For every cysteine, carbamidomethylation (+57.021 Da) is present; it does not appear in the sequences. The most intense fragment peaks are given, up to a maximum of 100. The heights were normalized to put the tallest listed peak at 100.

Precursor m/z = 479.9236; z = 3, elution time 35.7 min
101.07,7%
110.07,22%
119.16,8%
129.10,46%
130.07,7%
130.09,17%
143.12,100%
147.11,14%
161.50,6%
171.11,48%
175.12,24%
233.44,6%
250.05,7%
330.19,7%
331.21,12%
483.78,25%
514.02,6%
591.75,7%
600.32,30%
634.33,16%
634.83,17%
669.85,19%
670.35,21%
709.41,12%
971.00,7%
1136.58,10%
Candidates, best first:
* VAGEDTRHQIGVR 0.99
PTMs: none; Monoisotopic mass: 1436.7484 Da; Error: +0.4 ppm; Explained intensity: 64%; Bond coverage: 6 of 12; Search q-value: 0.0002; Species: Leishmania tarentolae
Peaks accounted for:
101.07,Imm-Q
110.07,Imm-H
143.12,a2
171.11,b2
175.12,y1
331.21,y3
483.78,y8++
634.33,y11++
634.83,y11++ isotope
669.85,y12++
670.35,y12++ isotope
709.41,y6

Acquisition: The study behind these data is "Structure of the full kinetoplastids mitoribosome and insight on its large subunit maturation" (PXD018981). Species listed for the study: Leishmania tarentolae and Trypanosoma cruzi cruzi. Digestion enzyme: trypsin. What were the spectra measured on? Q Exactive.